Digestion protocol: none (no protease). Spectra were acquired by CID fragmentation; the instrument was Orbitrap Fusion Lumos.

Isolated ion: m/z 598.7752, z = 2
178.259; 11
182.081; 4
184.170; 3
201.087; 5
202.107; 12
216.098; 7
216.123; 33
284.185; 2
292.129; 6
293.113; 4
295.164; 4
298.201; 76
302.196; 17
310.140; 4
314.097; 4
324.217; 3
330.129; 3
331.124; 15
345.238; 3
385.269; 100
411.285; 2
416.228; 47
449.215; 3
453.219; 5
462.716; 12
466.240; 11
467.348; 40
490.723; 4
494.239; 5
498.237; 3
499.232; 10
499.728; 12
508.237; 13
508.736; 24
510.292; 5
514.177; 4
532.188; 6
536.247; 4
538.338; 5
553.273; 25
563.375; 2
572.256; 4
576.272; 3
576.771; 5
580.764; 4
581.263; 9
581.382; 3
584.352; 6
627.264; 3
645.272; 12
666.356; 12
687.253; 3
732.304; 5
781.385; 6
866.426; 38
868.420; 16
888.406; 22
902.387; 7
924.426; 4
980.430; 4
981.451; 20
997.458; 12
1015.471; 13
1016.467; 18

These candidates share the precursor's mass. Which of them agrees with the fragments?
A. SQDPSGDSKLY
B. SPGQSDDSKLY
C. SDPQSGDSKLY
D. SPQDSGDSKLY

Best fit: A
Series b and y, matched ions: 11 for A, 7 for B, 8 for C and 7 for D.

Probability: 99%
Fragment matches:
mz,ion
182.08,y1
216.10,b2
295.16,y2
314.10,b3-NH3
331.12,b3
499.23,b10-H2O^2
499.73,b10-NH3^2
508.24,b10^2
510.29,y4
687.25,b7
866.43,y8
902.39,b9
981.45,y9
997.46,b10-H2O
1015.47,b10
Probable co-eluting peptide: AEESDLSRQY/2 at m/z 599.27, with b2 201.09, y2 310.14, b3 330.13, y3 466.24, b5 532.19, y4 553.27, b6 645.27, y5 666.36, b7 732.30, y6 781.39, y7 868.42, b8 888.41, b9 1016.47